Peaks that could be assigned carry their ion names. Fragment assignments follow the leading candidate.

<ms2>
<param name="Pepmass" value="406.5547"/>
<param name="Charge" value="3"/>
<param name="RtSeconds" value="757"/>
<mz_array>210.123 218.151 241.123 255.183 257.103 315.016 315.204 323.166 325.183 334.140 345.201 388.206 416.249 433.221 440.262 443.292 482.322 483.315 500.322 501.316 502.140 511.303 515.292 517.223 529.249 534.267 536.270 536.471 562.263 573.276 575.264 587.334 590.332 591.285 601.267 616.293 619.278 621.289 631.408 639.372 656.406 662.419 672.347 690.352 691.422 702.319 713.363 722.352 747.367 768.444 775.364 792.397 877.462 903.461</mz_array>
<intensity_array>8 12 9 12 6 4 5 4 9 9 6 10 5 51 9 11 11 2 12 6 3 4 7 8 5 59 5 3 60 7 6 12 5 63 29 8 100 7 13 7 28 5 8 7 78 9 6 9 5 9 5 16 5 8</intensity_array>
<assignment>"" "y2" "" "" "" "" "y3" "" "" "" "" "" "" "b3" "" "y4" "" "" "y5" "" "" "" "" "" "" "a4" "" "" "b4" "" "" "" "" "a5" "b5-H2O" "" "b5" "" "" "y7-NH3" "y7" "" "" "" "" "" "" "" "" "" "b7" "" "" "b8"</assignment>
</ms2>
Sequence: RFEEGVGKPAK - very high
Modifications: none; Theoretical neutral mass: 1216.6564 Da; Explained intensity: 55%; Backbone bonds with an ion: 7 of 10; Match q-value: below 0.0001; Species: Homo sapiens

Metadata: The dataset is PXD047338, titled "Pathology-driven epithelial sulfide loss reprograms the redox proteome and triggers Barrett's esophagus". In terms of species, the sample is from Homo sapiens. Sample details: material: esophageal biopsy. The peptides result from digestion with trypsin. Measurements were performed with timsTOF Pro 2 as the instrument.